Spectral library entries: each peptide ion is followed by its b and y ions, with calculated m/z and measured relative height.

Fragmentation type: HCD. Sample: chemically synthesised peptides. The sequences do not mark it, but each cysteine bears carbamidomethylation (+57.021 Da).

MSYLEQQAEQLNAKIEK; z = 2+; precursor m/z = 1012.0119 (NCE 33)
productMz=147.113 relInt=858 annotation=y1
productMz=219.080 relInt=409 annotation=b2
productMz=382.143 relInt=919 annotation=b3
productMz=517.334 relInt=776 annotation=y4
productMz=588.372 relInt=391 annotation=y5
productMz=702.414 relInt=542 annotation=y6
productMz=1072.600 relInt=427 annotation=y9
productMz=1143.637 relInt=999 annotation=y10
productMz=1271.695 relInt=493 annotation=y11
productMz=1399.754 relInt=417 annotation=y12
productMz=1528.797 relInt=690 annotation=y13

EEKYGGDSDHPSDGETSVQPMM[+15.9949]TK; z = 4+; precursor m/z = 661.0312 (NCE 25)
productMz=147.113 relInt=21 annotation=y1
productMz=248.160 relInt=36 annotation=y2
productMz=259.092 relInt=12 annotation=b2
productMz=312.148 relInt=168 annotation=y5^2
productMz=376.177 relInt=34 annotation=y6^2
productMz=387.187 relInt=9 annotation=b3
productMz=395.196 relInt=28 annotation=y3
productMz=425.712 relInt=18 annotation=y7^2
productMz=519.752 relInt=12 annotation=y9^2
productMz=535.210 relInt=23 annotation=b15^3
productMz=550.251 relInt=12 annotation=b4
productMz=623.289 relInt=999 annotation=y5
productMz=737.789 relInt=30 annotation=b14^2
productMz=751.348 relInt=235 annotation=y6
productMz=762.339 relInt=17 annotation=y14^2
productMz=802.311 relInt=158 annotation=b15^2
productMz=850.416 relInt=53 annotation=y7
productMz=852.835 relInt=121 annotation=b16^2
productMz=896.351 relInt=287 annotation=b17^2
productMz=931.898 relInt=17 annotation=y17^2
productMz=945.885 relInt=110 annotation=b18^2
productMz=1009.914 relInt=23 annotation=b19^2
productMz=1118.438 relInt=15 annotation=b10

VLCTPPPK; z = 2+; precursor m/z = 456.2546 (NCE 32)
productMz=147.113 relInt=28 annotation=y1
productMz=213.160 relInt=163 annotation=b2
productMz=219.639 relInt=8 annotation=y4^2
productMz=244.166 relInt=118 annotation=y2
productMz=341.218 relInt=310 annotation=y3
productMz=350.178 relInt=35 annotation=y6^2
productMz=373.190 relInt=33 annotation=b3
productMz=406.720 relInt=31 annotation=y7^2
productMz=438.271 relInt=999 annotation=y4
productMz=474.238 relInt=5 annotation=b4
productMz=539.319 relInt=155 annotation=y5
productMz=571.291 relInt=4 annotation=b5
productMz=668.344 relInt=4 annotation=b6
productMz=699.349 relInt=445 annotation=y6
productMz=812.433 relInt=153 annotation=y7

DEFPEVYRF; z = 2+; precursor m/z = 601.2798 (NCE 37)
productMz=166.086 relInt=438 annotation=y1
productMz=245.077 relInt=502 annotation=b2
productMz=322.187 relInt=49 annotation=y2
productMz=405.711 relInt=222 annotation=y6^2
productMz=479.245 relInt=20 annotation=y7^2
productMz=485.251 relInt=116 annotation=y3
productMz=584.319 relInt=300 annotation=y4
productMz=713.362 relInt=358 annotation=y5
productMz=810.414 relInt=999 annotation=y6
productMz=957.483 relInt=119 annotation=y7

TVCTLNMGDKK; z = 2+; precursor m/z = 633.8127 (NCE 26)
productMz=147.113 relInt=64 annotation=y1
productMz=201.123 relInt=321 annotation=b2
productMz=275.208 relInt=180 annotation=y2
productMz=361.154 relInt=97 annotation=b3
productMz=447.256 relInt=54 annotation=y4
productMz=462.202 relInt=20 annotation=b4
productMz=533.755 relInt=999 annotation=y9^2
productMz=578.297 relInt=48 annotation=y5
productMz=583.289 relInt=117 annotation=y10^2
productMz=692.340 relInt=171 annotation=y6
productMz=805.424 relInt=126 annotation=y7
productMz=906.471 relInt=317 annotation=y8
productMz=992.418 relInt=59 annotation=b9
productMz=1066.502 relInt=929 annotation=y9

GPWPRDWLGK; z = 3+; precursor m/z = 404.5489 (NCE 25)
productMz=147.113 relInt=61 annotation=y1
productMz=155.081 relInt=217 annotation=b2
productMz=204.134 relInt=114 annotation=y2
productMz=317.218 relInt=25 annotation=y3
productMz=341.161 relInt=46 annotation=b3
productMz=355.174 relInt=3 annotation=b6^2
productMz=387.716 relInt=18 annotation=y6^2
productMz=436.243 relInt=897 annotation=y7^2
productMz=448.214 relInt=3 annotation=b7^2
productMz=503.298 relInt=38 annotation=y4
productMz=504.756 relInt=9 annotation=b8^2
productMz=529.283 relInt=999 annotation=y8^2
productMz=533.267 relInt=7 annotation=b9^2
productMz=577.809 relInt=31 annotation=y9^2
productMz=618.325 relInt=10 annotation=y5
productMz=871.478 relInt=30 annotation=y7
productMz=895.421 relInt=12 annotation=b7

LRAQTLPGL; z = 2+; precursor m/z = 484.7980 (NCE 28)
productMz=132.102 relInt=71 annotation=y1
productMz=189.123 relInt=18 annotation=y2
productMz=285.672 relInt=16 annotation=b5^2
productMz=286.176 relInt=907 annotation=y3
productMz=342.214 relInt=18 annotation=b6^2
productMz=390.740 relInt=13 annotation=b7^2
productMz=399.260 relInt=18 annotation=y4
productMz=469.288 relInt=23 annotation=b4
productMz=570.336 relInt=135 annotation=b5
productMz=683.420 relInt=999 annotation=b6
productMz=837.494 relInt=92 annotation=b8

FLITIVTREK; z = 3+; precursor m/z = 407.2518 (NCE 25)
productMz=147.113 relInt=26 annotation=y1
productMz=261.160 relInt=270 annotation=b2
productMz=267.156 relInt=4 annotation=y4^2
productMz=276.155 relInt=8 annotation=y2
productMz=316.690 relInt=45 annotation=y5^2
productMz=373.232 relInt=196 annotation=y6^2
productMz=374.244 relInt=19 annotation=b3
productMz=423.756 relInt=484 annotation=y7^2
productMz=432.257 relInt=28 annotation=y3
productMz=472.800 relInt=1 annotation=b8^2
productMz=475.292 relInt=20 annotation=b4
productMz=480.298 relInt=999 annotation=y8^2
productMz=533.304 relInt=229 annotation=y4
productMz=536.840 relInt=280 annotation=y9^2
productMz=588.376 relInt=6 annotation=b5
productMz=632.373 relInt=397 annotation=y5
productMz=745.457 relInt=266 annotation=y6
productMz=846.504 relInt=217 annotation=y7
productMz=944.593 relInt=2 annotation=b8
productMz=959.588 relInt=3 annotation=y8

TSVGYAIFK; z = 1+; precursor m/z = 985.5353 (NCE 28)
productMz=147.113 relInt=100 annotation=y1
productMz=189.087 relInt=46 annotation=b2
productMz=288.155 relInt=25 annotation=b3
productMz=294.181 relInt=568 annotation=y2
productMz=345.177 relInt=234 annotation=b4
productMz=407.265 relInt=940 annotation=y3
productMz=478.302 relInt=938 annotation=y4
productMz=508.240 relInt=245 annotation=b5
productMz=579.277 relInt=999 annotation=b6
productMz=641.366 relInt=286 annotation=y5
productMz=692.361 relInt=629 annotation=b7
productMz=698.387 relInt=807 annotation=y6
productMz=797.456 relInt=468 annotation=y7
productMz=839.430 relInt=181 annotation=b8
productMz=884.488 relInt=136 annotation=y8